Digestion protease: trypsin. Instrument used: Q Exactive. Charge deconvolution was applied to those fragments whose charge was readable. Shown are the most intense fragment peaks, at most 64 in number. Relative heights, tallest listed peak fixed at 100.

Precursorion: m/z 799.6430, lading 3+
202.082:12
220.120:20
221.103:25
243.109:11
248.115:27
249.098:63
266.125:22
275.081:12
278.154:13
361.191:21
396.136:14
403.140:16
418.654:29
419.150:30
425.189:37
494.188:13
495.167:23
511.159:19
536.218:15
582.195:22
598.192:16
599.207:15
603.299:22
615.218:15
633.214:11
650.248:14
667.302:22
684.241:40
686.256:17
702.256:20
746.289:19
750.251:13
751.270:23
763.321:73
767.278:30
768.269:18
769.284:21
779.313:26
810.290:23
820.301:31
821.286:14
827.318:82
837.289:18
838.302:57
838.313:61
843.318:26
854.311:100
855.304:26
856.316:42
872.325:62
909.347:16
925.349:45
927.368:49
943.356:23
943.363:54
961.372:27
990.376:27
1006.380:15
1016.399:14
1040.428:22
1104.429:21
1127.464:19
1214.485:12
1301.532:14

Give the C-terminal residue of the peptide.
It is lysine (K).

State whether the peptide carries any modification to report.
Yes, it carries oxidation on M3, carbamidomethylation on C16 and oxidation on M19.

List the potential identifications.
QHM[Oxidation]DSSTSAASSSNYC[Carbamidomethyl]NQM[Oxidation]MK (prob. 0.90); QHM[Oxidation]DSSTSAASSSNYC[Carbamidomethyl]NQMM[Oxidation]K (prob. 0.10)

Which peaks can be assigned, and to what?
y6 (827.318); y6-64 (763.321); b2-17 (249.098); b8-18 (872.325); b6-18 (684.241); y3 (425.189); b9 (961.372); b2-18 (248.115); y7 (990.376); b9-18 (943.356); y6-17 (810.290); y5 (667.302); y8-64 (1040.428); b2 (266.125); y3-64 (361.191); y8 (1104.429); b6 (702.256); y9-64 (1127.464); b4-17 (511.159); b5-17 (598.192); internal C[Carbamidomethyl]NQ (403.140); y4-17 (536.218); b5 (615.218); y11-64 (1301.532); b3-17 (396.136); y2 (278.154)

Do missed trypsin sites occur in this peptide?
None were missed.

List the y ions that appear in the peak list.
y2, y3, y5, y6, y7 and y8.